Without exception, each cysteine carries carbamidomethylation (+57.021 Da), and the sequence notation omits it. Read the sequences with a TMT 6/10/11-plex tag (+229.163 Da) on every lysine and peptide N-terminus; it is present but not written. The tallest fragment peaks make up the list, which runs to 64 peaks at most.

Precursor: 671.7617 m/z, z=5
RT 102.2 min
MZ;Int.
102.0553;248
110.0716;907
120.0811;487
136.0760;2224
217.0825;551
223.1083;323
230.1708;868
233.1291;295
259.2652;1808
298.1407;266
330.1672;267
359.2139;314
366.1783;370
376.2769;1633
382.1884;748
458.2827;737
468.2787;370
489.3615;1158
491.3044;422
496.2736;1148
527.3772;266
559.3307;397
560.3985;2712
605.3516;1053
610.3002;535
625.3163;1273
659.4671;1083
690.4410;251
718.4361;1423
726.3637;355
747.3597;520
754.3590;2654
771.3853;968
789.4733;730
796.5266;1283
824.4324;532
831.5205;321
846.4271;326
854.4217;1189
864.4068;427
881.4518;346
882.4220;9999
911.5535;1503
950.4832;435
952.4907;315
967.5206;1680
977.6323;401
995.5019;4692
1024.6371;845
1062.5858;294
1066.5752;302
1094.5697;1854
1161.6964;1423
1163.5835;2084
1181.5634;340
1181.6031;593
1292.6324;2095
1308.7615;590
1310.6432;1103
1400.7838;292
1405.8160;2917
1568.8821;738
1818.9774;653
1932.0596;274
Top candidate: EHEEQIVSEILSYYPFHIDHVALK
P(correct): 0.99
Molecular formula: C150[13C]8H238N34[15N]2O44
Monoisotopic mass: 3353.7702 Da
Precursor error: +0.6 ppm
Intensity explained: 79%
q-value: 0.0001
Protein match: Spore coat protein S (cotS, P46914)
Protein positions: 5-28
Neutral mass: 3353.772 Da
Order not fixed by the main ion series: S12-Y13
Interpreted peaks: {"y_1": 376.2769, "y_2": 489.3615, "y_3": 560.3985, "y_4": 659.4671, "y_5": 796.5266, "y_6": 911.5535, "y_7": 1024.6371, "y_8": 1161.6964, "y_9": 1308.7615, "y_10": 1405.8160, "y_11": 1568.8821, "y_13": 1818.9774, "y_14": 1932.0596, "b_1": 359.2139, "b_2": 496.2736, "b_3": 625.3163, "b_4": 754.3590, "b_5": 882.4220, "b_6": 995.5019, "b_7": 1094.5697, "b_8": 1181.6031, "b_9": 1310.6432, "b_5-H2O": 864.4068, "b_8-H2O": 1163.5835, "b_9-H2O": 1292.6324, "a_2": 468.2787, "a_4": 726.3637, "a_5": 854.4217, "a_7": 1066.5752, "internal SE": 217.0825, "internal SEI": 330.1672, "internal HID": 366.1783, "internal PFH": 382.1884, "internal PFHID": 610.3002, "internal PFHIDH": 747.3597, "immonium E": 102.0553, "immonium H": 110.0716, "immonium F": 120.0811, "immonium Y": 136.0760, "cleaved tag": 230.1708}

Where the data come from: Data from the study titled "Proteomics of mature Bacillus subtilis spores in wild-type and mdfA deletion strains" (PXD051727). Organism of origin: Bacillus subtilis PY79. Sample conditions: strain: PY79; material: mature spores; extract: high pH reversed-phase peptide fraction; fraction: 5. Digestion: trypsin. The spectra were recorded on Orbitrap Fusion.